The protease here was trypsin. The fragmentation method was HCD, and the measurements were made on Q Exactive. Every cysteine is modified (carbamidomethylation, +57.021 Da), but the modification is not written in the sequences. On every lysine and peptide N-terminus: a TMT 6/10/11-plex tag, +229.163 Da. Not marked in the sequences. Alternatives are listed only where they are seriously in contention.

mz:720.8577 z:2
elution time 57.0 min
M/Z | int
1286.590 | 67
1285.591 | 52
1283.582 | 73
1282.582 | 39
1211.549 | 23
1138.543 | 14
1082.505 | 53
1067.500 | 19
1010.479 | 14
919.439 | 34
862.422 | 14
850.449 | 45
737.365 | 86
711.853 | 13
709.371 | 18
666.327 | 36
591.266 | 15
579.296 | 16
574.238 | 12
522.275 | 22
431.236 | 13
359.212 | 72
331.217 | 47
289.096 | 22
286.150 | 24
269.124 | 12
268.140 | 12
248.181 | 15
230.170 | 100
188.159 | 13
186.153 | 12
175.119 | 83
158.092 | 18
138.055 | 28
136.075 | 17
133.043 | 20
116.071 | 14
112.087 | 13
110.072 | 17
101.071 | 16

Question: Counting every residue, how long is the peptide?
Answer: It contains 11 residues.

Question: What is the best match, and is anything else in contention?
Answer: EYGSAICGAQR, probability 0.99

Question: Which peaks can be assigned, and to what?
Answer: 101.07 = Imm-Q; 112.09 = Imm-R-NH3; 133.04 = Imm-C(cam); 136.08 = Imm-Y; 158.09 = y1-NH3; 175.12 = y1; 230.17 = cleaved tag; 286.15 = y2-NH3; 289.10 = internal CGA; 331.22 = a1; 359.21 = b1; 431.24 = y4; 522.28 = b2; 574.24 = y5-NH3; 579.30 = b3; 591.27 = y5; 666.33 = b4; 709.37 = a5; 711.85 = parent-H2O^2; 737.37 = b5; 850.45 = b6; 862.42 = y8; 919.44 = y9; 1010.48 = b7; 1067.50 = b8; 1082.51 = y10; 1138.54 = b9

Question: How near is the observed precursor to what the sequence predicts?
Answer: With a calculated m/z of 720.8588, the error comes to -1.5 ppm.